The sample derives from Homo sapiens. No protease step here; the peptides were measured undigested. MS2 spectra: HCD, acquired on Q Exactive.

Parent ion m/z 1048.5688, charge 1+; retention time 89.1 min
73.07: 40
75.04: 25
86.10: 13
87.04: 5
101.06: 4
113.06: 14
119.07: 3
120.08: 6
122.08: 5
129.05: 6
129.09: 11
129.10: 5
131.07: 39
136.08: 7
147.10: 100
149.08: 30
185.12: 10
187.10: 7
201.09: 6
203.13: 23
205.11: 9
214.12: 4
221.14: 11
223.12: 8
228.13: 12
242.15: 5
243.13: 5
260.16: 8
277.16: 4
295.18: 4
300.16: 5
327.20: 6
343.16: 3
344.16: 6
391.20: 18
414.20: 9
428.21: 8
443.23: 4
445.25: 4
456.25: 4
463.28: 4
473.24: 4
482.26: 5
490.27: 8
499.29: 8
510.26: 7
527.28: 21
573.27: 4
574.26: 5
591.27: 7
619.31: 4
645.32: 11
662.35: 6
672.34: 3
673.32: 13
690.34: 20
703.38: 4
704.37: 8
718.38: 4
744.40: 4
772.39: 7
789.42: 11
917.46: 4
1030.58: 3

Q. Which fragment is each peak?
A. {"86.10": "Imm-L/I", "136.08": "Imm-Y", "201.09": "b2", "242.15": "y2-18", "260.16": "y2", "300.16": "b3", "327.20": "int. VNL", "343.16": "int. EVN", "391.20": "int. NLY", "414.20": "b4", "456.25": "int. EVNL", "490.27": "int. VNLY", "499.29": "a5", "510.26": "b5-17", "527.28": "b5", "662.35": "a6", "672.34": "b6-18", "673.32": "b6-17", "690.34": "b6", "772.39": "b7-17", "789.42": "b7"}

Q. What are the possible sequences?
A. AEVNLYVQI
Match confidence: near certain

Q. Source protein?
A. Maspardin (SPG21, Q9NZD8), residues 263 to 271.